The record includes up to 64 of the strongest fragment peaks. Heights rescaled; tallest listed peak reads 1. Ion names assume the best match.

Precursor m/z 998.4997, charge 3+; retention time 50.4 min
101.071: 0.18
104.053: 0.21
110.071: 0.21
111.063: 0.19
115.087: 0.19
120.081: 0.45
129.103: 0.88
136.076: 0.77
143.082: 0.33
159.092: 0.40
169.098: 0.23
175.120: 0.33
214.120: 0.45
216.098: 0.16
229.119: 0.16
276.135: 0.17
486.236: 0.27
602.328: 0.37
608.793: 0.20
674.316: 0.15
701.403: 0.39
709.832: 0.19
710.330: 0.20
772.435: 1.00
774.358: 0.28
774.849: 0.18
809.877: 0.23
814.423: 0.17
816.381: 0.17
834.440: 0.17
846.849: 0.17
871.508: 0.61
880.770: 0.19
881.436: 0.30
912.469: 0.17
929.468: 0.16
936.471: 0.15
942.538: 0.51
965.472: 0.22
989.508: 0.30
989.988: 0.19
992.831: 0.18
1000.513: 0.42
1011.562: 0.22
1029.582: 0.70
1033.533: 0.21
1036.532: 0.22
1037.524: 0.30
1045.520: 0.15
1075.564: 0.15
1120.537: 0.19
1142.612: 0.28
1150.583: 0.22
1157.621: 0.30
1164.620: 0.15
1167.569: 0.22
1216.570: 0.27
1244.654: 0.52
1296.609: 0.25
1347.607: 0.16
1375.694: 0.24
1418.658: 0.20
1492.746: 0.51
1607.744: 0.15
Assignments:
- y1 +R, 175.12
- y5, 602.33
- y6 +V, 701.40
- y7 +A, 772.44
- y8 +V, 871.51
- y9 +A, 942.54
- y10 +S, 1029.58
- y11 +Q, 1157.62
- y12 +S, 1244.65
- y13 +M, 1375.69
- y22^2, 1167.57
- b7, 816.38
- b8 +I, 929.47
- b9 +A, 1000.51
- b11 +SE, 1216.57
- b11^2, 608.79
- b12 +M, 1347.61
- b12^2, 674.32
- b13 +A, 1418.66
- b13^2, 709.83
- b14^2 +E, 774.36
- b15^2 +A, 809.88
- y10-H2O, 1011.56
- internal VN, 214.12
- internal SQ, 216.10
- internal EV, 229.12
- imm Q, 101.07
- imm M, 104.05
- b13^2 iso1, 710.33
Candidates, best first:
#1 STEEVNRIASEMAEAMSQSAVAVNELAR, probability 90%
Modifications: none | Formula: C121H205N37O47S2 | Mass error: +18.1 ppm | Intensity explained: 50% | Backbone bonds with an ion: 18 of 27 | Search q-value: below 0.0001 | Protein match: Methyl-accepting chemotaxis protein, putative (DVU_2309, Q729P1) | Taxon: Nitratidesulfovibrio vulgaris | Precursor neutral mass: 2992.477 Da | Order taken from the database: S1-N6, S10-E11, N24-A27

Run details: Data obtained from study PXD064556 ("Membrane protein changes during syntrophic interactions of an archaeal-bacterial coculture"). Species listed for the study: Nitratidesulfovibrio vulgaris str. Hildenborough and Methanococcus maripaludis S2. Protease: trypsin. Acquisition details: instrument Orbitrap Exploris 480, fragmentation HCD.